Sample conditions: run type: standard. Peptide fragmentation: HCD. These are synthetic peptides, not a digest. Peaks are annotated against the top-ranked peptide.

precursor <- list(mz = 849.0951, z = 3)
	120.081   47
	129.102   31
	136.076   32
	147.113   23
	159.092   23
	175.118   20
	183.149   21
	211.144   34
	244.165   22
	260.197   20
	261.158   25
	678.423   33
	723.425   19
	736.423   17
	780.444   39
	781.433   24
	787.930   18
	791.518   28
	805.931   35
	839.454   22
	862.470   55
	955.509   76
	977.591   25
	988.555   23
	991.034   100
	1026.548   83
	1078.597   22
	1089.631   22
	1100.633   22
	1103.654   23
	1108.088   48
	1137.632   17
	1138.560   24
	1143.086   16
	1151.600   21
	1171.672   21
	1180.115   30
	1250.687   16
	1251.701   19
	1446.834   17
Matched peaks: y1 = 147.11; y2 = 260.20; y6 = 678.42; y7 = 791.52; y8 = 977.59; y14++ = 805.93; y15++ = 862.47; y16++ = 955.51; y17++ = 991.03; y18++ = 1026.55; y19++ = 1108.09; y20++ = 1151.60; y21++ = 1180.12; y1-H2O = 129.10; y20-NH3++ = 1143.09; immonium F = 120.08; immonium Y = 136.08; immonium W = 159.09
Suggested sequence: ADGSYAAWLSRDSSTWLTAFVLK (99%)
Elemental formula: C117H173N29O35
Error: -0.6 ppm
Explained intensity: 60%
Bonds covered: 13 of 22
Order not fixed by the main ion series: A1-D2, S10-T15, T18-V21